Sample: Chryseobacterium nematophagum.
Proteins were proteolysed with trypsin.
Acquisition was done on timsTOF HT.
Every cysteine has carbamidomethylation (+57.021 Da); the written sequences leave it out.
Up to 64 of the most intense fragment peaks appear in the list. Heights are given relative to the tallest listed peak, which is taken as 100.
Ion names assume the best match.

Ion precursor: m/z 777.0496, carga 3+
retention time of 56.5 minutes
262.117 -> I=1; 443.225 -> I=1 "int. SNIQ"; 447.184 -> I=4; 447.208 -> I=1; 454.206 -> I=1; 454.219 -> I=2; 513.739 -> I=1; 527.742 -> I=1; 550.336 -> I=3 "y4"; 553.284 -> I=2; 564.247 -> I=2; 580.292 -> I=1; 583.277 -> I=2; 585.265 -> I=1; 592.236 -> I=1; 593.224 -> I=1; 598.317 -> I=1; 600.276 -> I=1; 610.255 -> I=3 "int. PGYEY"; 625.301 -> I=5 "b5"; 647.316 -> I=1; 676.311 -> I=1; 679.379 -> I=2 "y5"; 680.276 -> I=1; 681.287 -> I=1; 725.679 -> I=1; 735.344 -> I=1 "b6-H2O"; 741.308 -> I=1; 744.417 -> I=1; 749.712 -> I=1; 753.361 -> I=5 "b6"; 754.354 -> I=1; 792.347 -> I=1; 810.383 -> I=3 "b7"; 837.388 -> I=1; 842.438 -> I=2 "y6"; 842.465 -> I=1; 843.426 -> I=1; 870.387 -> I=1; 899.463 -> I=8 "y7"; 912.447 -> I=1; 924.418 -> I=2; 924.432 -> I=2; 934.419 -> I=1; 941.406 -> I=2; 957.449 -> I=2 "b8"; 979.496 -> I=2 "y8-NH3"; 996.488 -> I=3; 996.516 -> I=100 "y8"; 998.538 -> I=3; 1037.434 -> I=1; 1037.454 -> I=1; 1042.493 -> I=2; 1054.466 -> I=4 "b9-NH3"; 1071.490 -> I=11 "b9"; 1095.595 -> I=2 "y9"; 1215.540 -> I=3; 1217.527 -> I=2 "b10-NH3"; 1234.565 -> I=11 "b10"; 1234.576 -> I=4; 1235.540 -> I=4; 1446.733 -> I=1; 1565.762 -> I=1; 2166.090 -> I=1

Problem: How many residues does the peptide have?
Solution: Residues: 19.

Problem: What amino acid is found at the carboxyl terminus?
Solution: Arginine, written R.

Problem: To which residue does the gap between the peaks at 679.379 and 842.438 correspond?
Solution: Peak-to-peak difference 163.059; matches tyrosine (Y), residue mass 163.063.

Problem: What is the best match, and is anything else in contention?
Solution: FYSNIQGFNYVPGYEYVLR [0.99]

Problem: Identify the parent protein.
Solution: DUF4377 domain-containing protein (D1632_09285, A0A3M7LDV6), residues 73 to 91.

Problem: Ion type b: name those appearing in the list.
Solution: b5, b6, b7, b8, b9 and b10.

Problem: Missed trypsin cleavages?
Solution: No site was missed.

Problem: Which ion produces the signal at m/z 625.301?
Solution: The m/z 625.301 peak is b5, meaning the first 5 residues (FYSNI), charge 1+.